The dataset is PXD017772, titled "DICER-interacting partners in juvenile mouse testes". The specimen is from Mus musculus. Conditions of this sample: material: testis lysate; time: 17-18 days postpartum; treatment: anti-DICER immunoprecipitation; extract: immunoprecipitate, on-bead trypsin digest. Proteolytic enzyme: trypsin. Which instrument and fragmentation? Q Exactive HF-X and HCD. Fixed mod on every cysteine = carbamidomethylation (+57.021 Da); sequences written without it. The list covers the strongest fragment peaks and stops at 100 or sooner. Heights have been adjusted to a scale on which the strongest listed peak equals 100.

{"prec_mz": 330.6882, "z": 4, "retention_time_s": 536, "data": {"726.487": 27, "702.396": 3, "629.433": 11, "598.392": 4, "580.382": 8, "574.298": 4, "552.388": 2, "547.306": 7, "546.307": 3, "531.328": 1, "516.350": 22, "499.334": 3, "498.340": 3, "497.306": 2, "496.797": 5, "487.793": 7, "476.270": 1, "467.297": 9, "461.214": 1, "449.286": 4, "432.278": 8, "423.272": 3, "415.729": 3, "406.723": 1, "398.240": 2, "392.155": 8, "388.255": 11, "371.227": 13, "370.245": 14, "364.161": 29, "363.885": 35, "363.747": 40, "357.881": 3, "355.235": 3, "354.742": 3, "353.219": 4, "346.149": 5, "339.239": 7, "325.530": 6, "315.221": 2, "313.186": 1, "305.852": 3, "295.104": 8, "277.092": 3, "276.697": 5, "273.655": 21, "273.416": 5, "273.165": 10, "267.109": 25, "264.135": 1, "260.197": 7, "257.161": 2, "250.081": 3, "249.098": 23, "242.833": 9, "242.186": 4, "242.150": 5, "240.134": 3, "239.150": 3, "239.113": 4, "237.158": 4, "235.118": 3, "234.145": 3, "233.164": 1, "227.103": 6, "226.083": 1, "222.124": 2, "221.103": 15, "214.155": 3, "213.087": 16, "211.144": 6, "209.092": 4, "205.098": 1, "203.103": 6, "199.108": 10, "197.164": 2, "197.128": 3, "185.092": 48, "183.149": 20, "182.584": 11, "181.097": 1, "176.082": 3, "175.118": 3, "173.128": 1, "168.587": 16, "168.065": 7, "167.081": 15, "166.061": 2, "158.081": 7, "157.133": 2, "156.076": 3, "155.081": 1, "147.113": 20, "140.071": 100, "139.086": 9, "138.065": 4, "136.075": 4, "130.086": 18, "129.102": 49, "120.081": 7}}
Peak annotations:
y_1-H2O: 129.102
y_1-NH3: 130.086
y_1: 147.113
a_2: 203.103
b_2-H2O: 213.087
y_2-H2O: 242.186
y_6^3+: 242.833
y_2: 260.197
y_9^4+: 273.165
y_9^4+ iso1: 273.416
y_5^2+: 315.221
PLK internal: 339.239
PEH-H2O internal: 346.149
y_6-NH3^2+: 355.235
y_6^2+: 363.747
y_9^3+: 363.885
PEH internal: 364.161
y_3-H2O: 370.245
y_3-NH3: 371.227
y_3: 388.255
y_7^2+: 432.278
PEHP internal: 461.214
PLKQ internal: 467.297
y_8-H2O^2+: 487.793
y_8^2+: 496.797
y_4-H2O: 498.340
y_4: 516.350
PEHPL internal: 574.298
PLKQL internal: 580.382
y_5: 629.433
PEHPLK internal: 702.396
y_6: 726.487
Top candidate: ETPEHPLKQLK (very high)
Mods: none
Elemental formula: C59H98N16O18
Error: -0.6 ppm
Backbone bonds with an ion: 9 of 10
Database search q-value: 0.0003
Protein's organism: Mus musculus